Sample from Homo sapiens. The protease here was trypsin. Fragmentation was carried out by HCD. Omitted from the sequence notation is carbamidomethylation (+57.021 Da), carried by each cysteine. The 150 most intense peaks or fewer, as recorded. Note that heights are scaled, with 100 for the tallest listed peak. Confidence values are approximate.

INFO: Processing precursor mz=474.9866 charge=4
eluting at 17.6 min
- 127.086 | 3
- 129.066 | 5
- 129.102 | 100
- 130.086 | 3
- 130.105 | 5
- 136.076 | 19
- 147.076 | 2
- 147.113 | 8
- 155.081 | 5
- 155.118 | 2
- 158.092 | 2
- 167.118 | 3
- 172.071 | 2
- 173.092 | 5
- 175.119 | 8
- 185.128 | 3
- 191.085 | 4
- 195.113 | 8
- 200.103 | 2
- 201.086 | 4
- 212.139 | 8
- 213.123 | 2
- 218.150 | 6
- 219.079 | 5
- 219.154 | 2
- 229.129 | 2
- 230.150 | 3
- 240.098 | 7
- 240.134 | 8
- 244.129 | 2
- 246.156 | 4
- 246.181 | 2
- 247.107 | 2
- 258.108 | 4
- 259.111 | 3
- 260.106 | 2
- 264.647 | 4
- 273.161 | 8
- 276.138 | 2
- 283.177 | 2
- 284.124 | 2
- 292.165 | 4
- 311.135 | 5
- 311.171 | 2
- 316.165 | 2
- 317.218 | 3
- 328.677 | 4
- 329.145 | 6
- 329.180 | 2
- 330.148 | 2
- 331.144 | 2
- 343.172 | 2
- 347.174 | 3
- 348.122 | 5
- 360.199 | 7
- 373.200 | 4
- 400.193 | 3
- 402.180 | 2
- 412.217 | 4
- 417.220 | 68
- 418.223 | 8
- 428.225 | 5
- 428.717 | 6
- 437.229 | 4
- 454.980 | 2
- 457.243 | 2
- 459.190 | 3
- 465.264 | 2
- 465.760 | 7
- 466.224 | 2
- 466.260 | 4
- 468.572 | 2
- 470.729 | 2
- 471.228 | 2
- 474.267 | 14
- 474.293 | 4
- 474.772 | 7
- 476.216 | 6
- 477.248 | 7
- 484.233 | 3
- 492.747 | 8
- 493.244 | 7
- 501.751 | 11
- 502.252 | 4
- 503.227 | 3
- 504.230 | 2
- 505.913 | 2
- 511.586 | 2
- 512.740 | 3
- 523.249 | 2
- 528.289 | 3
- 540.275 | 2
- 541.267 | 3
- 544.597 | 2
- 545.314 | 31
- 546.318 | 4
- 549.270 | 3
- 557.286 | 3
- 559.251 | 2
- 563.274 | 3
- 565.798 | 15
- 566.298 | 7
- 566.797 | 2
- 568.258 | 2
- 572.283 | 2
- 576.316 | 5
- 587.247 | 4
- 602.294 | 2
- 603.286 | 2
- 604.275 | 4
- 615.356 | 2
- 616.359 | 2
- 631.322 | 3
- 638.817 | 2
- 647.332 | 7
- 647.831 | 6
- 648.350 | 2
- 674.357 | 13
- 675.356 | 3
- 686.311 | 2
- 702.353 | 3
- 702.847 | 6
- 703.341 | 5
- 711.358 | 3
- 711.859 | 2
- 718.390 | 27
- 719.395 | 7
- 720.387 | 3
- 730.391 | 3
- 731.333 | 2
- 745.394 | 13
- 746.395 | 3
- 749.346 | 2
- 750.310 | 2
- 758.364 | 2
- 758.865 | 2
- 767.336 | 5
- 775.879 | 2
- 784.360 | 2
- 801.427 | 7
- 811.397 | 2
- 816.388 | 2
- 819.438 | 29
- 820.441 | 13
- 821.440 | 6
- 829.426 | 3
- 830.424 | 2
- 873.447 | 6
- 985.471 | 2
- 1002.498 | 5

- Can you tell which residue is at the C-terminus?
  Arginine, written R.

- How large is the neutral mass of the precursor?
  1895.917 Da [(m/z − 1.00728) × 4].

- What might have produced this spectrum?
  * KM(ox)AEQYKEQAEKGNAR, 99%

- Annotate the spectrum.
  - 175.119: y1 +R
- 246.156: y2 +A
- 360.199: y3 +N
- 417.220: y4 +G
- 545.314: y5 +K
- 273.161: y5++
- 674.357: y6 +E
- 745.394: y7 +A
- 373.200: y7++
- 873.447: y8 +Q
- 437.229: y8++
- 1002.498: y9 +E
- 501.751: y9++
- 565.798: y10++ +K
- 647.332: y11++ +Y
- 711.358: y12++ +Q
- 775.879: y13++ +E
- 811.397: y14++ +A
- 541.267: y14+++
- 276.138: b2 +KM(ox)
- 347.174: b3 +A
- 604.275: b5 +EQ
- 767.336: b6 +Y
- 512.740: b8++ +KE
- 158.092: y1-NH3
- 229.129: y2-NH3
- 343.172: y3-NH3
- 400.193: y4-NH3
- 528.289: y5-NH3
- 264.647: y5-NH3++
- 328.677: y6-H2O++
- 428.225: y8-H2O++
- 428.717: y8-NH3++
- 985.471: y9-NH3
- 492.747: y9-H2O++
- 557.286: y10-NH3++
- 638.817: y11-NH3++
- 702.353: y12-H2O++
- 702.847: y12-NH3++
- 212.139: b2-CH4SO
- 283.177: b3-CH4SO
- 412.217: b4-CH4SO
- 459.190: b4-NH3
- 540.275: b5-CH4SO
- 587.247: b5-NH3
- 703.341: b6-CH4SO
- 750.310: b6-NH3
- 568.258: b9-NH3++
- 603.286: b10-H2O++
- 470.729: precursor-NH3++++
- 172.071: internal GN
- 173.092: internal AE-CO
- 191.085: internal M(ox)A-CO
- 200.103: internal QA
- 201.086: internal AE
- 219.079: internal M(ox)A
- 240.098: internal EQ-H2O
- 258.108: internal EQ
- 292.165: internal YK
- 311.135: internal AEQ-H2O
- 311.171: internal AEK-H2O
- 329.145: internal AEQ
- 329.180: internal AEK
- 348.122: internal M(ox)AE
- 457.243: internal KEQA
- 549.270: internal EQYK
- 136.076: imm(Y)
- 330.148: internal AEQ M+1
- 418.223: y4 M+1
- 493.244: y9-H2O++ M+1
- 502.252: y9++ M+1
- 546.318: y5 M+1
- 566.298: y10++ M+1
- 566.797: y10++ M+2
- 647.831: y11++ M+1
- 675.356: y6 M+1
- 711.859: y12++ M+1
- 746.395: y7 M+1

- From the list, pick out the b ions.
  b2, b3, b5, b6 and b8.